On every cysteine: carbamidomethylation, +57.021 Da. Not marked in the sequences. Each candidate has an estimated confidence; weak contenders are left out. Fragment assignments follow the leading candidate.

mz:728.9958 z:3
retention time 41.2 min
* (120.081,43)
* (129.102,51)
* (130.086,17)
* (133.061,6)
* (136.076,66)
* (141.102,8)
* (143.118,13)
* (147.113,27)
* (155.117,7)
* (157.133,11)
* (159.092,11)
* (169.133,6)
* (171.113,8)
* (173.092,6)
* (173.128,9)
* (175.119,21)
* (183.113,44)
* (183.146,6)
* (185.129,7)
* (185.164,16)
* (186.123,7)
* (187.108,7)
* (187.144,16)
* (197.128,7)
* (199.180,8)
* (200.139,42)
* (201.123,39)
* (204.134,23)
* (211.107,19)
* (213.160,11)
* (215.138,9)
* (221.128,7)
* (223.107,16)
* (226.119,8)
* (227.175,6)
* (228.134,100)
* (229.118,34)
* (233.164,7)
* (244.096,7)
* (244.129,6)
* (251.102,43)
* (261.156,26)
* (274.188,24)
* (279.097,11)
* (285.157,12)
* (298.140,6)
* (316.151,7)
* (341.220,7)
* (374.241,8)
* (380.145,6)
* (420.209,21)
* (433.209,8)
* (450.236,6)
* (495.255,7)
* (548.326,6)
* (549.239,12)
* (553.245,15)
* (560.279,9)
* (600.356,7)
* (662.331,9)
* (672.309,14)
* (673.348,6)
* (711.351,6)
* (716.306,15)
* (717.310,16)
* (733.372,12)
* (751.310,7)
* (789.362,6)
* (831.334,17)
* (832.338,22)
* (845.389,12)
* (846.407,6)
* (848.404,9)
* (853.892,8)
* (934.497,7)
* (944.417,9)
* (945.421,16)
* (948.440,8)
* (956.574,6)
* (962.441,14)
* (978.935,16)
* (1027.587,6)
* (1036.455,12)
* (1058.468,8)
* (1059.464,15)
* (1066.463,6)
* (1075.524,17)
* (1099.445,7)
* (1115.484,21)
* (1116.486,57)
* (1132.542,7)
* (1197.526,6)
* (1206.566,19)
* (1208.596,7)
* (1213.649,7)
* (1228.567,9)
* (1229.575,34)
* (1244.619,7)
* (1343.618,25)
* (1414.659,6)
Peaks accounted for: {"147.113": "y(1) +K", "204.134": "y(2) +G", "420.209": "y(4) +SE", "662.331": "y(6) +LE", "733.372": "y(7) +A", "848.404": "y(8) +D", "962.441": "y(9) +N", "1075.524": "y(10) +L", "1206.566": "y(11) +M", "1343.618": "y(12) +H", "672.309": "y(12)++", "1414.659": "y(13) +A", "789.362": "y(14)++ +Y", "853.892": "y(15)++ +E", "978.935": "y(17)++ +SY", "1036.455": "y(18)++ +D", "229.118": "b(2) +LD", "316.151": "b(3) +S", "129.102": "y(1)-H2O", "130.086": "y(1)-NH3", "186.123": "y(2)-H2O", "187.108": "y(2)-NH3", "945.421": "y(9)-NH3", "211.107": "b(2)-H2O", "298.140": "b(3)-H2O", "201.123": "a(2)", "380.145": "int. SYE", "136.076": "imm(Y)"}
Peptide call: LDSYEYAHMLNDALESEGK, secure, 99%
Modified residues: none | Elemental formula: C94H141N23O35S | Calculated mass: 2183.9681 Da | Bonds covered: 16 of 18 | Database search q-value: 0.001 | Order not fixed by the main ion series: L14-E15, S16-E17

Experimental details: Proteins were subjected to digestion with trypsin. Mass spectrometer Q Exactive HF, fragmentation HCD.